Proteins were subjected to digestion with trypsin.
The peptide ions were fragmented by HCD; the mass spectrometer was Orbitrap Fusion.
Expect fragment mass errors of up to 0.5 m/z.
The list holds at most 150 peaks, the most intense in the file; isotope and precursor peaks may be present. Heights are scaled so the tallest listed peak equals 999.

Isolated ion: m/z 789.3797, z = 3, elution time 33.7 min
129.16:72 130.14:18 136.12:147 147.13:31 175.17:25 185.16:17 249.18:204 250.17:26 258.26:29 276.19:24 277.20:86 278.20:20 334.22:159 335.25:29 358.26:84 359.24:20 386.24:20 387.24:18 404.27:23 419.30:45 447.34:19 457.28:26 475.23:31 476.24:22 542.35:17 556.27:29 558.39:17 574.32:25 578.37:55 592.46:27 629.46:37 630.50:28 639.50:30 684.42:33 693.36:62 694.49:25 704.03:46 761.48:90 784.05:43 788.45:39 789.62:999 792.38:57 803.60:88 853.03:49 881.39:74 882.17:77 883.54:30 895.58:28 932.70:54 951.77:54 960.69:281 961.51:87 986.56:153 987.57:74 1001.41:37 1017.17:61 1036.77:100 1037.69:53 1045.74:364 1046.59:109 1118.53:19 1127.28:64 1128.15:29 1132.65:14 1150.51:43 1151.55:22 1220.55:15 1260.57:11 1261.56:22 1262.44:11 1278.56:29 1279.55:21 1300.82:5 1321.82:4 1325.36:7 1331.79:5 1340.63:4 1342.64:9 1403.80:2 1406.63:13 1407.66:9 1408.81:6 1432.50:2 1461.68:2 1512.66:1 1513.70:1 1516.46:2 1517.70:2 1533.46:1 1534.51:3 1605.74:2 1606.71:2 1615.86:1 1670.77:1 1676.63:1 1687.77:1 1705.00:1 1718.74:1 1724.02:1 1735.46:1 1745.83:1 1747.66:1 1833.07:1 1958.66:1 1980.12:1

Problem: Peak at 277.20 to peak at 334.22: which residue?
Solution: The spacing of 57.02 matches glycine (G), whose residue mass is 57.02.

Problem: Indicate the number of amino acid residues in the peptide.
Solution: Residues: 22.

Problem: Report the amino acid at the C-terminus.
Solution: Lysine, symbol K.

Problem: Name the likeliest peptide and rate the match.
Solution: LYGLGTGVAQKQNEDVDCAQEK
ID confidence: 99%

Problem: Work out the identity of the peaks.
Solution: 129.16 (y1-H2O), 136.12 (immonium Y), 147.13 (y1), 249.18 (a2), 258.26 (y2-H2O), 276.19 (y2), 277.20 (b2), 334.22 (b3), 386.24 (y3-H2O), 404.27 (y3), 419.30 (a4), 447.34 (b4), 457.28 (y4-H2O), 475.23 (y4), 578.37 (y5), 693.36 (y6), 694.49 (y6 M+1), 704.03 (y12^2), 761.48 (b8), 792.38 (y7), 803.60 (y14^2), 853.03 (y15^2), 881.39 (y16^2), 960.69 (y18^2), 1017.17 (y19^2), 1045.74 (y20^2), 1127.28 (y21^2), 1132.65 (y10-H2O), 1150.51 (y10), 1151.55 (y10 M+1), 1260.57 (y11-H2O), 1261.56 (y11-NH3), 1262.44 (y11-NH3 M+1), 1278.56 (y11), 1279.55 (y11 M+1), 1406.63 (y12), 1407.66 (y12 M+1), 1605.74 (y14), 1606.71 (y14 M+1)